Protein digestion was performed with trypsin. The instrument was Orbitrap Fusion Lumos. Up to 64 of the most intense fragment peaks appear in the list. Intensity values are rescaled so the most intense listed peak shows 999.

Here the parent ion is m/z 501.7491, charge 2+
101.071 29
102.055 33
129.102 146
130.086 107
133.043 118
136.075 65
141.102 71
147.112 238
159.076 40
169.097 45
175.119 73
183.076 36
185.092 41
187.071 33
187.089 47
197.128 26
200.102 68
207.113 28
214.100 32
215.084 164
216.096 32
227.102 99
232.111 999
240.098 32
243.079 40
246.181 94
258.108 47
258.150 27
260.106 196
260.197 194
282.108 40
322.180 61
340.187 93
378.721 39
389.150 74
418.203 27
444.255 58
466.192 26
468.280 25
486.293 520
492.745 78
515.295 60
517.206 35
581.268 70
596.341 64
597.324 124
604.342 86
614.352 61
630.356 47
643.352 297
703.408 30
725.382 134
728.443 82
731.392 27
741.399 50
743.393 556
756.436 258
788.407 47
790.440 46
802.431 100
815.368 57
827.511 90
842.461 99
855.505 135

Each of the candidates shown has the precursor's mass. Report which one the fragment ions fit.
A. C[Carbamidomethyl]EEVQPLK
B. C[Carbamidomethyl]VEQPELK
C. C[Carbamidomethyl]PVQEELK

B; C[Carbamidomethyl]VEQPELK.

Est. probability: 99%
Peak assignments: 101.071 = imm. Q, 102.055 = imm. E, 129.102 = y1-H2O, 130.086 = y1-NH3, 133.043 = a1, 147.112 = y1, 227.102 = internal-PE, 232.111 = a2, 240.098 = internal-EQ-H2O, 258.108 = internal-EQ, 260.106 = b2, 260.197 = y2, 340.187 = internal-PEL, 389.150 = b3, 468.280 = y4-H2O, 486.293 = y4, 492.745 = precursor-H2O++, 517.206 = b4, 596.341 = y5-H2O, 597.324 = y5-NH3, 614.352 = y5, 725.382 = y6-H2O, 743.393 = y6, 842.461 = y7
Another precursor seems to contribute: RSTVAQLVK/2 at m/z 501.31, with 246.181 = y2, 444.255 = b4, 515.295 = b5, 643.352 = b6, 756.436 = b7, 855.505 = b8